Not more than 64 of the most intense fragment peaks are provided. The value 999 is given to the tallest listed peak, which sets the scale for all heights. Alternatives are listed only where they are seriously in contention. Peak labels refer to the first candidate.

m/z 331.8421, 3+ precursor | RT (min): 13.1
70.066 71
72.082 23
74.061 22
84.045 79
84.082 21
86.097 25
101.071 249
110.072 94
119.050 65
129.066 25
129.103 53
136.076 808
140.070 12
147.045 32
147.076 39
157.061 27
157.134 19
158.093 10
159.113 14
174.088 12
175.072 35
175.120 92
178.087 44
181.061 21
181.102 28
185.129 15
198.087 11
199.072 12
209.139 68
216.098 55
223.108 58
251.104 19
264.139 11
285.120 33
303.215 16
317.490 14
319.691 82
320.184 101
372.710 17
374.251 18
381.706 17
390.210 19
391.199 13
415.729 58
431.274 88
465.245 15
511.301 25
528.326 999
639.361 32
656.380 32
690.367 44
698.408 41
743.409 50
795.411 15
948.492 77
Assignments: 175.120 y1, 303.215 y2, 374.251 y3, 431.274 y4, 528.326 y5, 656.380 y6, 743.409 y7, 415.729 y8²⁺, 251.104 b2, 158.093 y1-NH3, 511.301 y5-NH3, 639.361 y6-NH3, 320.184 y6-NH3²⁺, 223.108 a2, 129.066 int. GA, 147.076 int. SS-CO, 157.061 int. SS-H2O, 175.072 int. SS, 198.087 int. SQ-H2O, 216.098 int. SQ, 70.066 imm(P), 84.045 imm(Q-NH3), 84.082 imm(K-NH3), 101.071 imm(Q), 136.076 imm(Y)
Candidate peptides:
* YSSQPGAKR [very strong]
Modified residues: none
Theoretical neutral mass: 992.5039 Da
Cleavages seen: 8 of 8
Species: Homo sapiens
Neutral mass: 992.504 Da
Order taken from the database: none

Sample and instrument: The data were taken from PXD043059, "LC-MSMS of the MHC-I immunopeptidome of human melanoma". The sample comes from Homo sapiens. Recorded for this sample: extract: MHC class I immunoprecipitated peptides. The spectra come from peptides that were not subjected to protease digestion. Note that the instrument was orbitrap.